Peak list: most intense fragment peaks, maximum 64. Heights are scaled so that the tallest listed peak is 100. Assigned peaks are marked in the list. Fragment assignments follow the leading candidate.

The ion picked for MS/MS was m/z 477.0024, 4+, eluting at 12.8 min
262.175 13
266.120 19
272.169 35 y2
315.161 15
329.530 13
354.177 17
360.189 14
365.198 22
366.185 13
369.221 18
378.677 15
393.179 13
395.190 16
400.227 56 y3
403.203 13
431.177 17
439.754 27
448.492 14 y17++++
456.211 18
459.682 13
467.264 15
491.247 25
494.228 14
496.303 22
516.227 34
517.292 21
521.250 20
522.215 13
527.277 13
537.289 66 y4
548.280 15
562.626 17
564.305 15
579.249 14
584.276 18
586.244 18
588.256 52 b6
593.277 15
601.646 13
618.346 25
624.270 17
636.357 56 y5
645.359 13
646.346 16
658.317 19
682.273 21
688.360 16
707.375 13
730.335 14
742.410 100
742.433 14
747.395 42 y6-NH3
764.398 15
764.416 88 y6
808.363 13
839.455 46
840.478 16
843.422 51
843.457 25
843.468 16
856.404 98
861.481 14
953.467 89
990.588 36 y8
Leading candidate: NAHGHAQAGALLQVHQPR, probability 90%
Elemental formula: C81H129N31O23
Calculated mass: 1903.9878 Da
Backbone bonds with an ion: 8 of 17
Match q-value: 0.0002
Taxon: Mus musculus
Neutral mass: 1903.980 Da

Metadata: The sample was obtained from Mus musculus. Recorded for this sample: material: bone marrow myeloma cells; treatment: immunoprecipitation with anti-YBX1 antibody; extract: YBX1 immunoprecipitate, in-gel trypsin digest. enzyme=trypsin. Acquisition details: instrument Q Exactive HF, fragmentation CID.